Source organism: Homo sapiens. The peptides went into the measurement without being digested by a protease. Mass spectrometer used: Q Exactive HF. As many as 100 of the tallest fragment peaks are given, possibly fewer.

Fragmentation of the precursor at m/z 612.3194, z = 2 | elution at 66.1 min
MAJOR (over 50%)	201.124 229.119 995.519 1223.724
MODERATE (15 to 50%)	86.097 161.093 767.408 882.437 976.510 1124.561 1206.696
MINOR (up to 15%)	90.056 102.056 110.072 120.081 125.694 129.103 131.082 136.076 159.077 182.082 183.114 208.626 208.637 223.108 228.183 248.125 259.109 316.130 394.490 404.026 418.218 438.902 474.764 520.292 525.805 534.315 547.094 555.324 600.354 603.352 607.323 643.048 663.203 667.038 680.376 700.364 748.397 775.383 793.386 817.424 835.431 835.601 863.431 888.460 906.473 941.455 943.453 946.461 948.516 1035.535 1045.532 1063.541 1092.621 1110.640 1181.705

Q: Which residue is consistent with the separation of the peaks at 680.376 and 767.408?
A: The step is 87.032; serine (S) has residue mass 87.032 and matches it.

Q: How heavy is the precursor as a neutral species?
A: The value is 1222.624 Da, the product of (m/z − 1.00728) and 2.

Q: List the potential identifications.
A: VELDSRYLSAA
Assignment confidence: 99%

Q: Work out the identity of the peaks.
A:
- immonium L/I, 86.10
- y1, 90.06
- immonium E, 102.06
- int SA-CO, 131.08
- immonium Y, 136.08
- int SA, 159.08
- y2, 161.09
- a2, 201.12
- b2, 229.12
- y3, 248.13
- int SRYL, 520.29
- y6, 680.38
- b6, 700.36
- y7, 767.41
- a7, 835.43
- b7, 863.43
- y8, 882.44
- a8, 948.52
- b8, 976.51
- y9, 995.52
- b9-H2O, 1045.53
- b9, 1063.54
- y10, 1124.56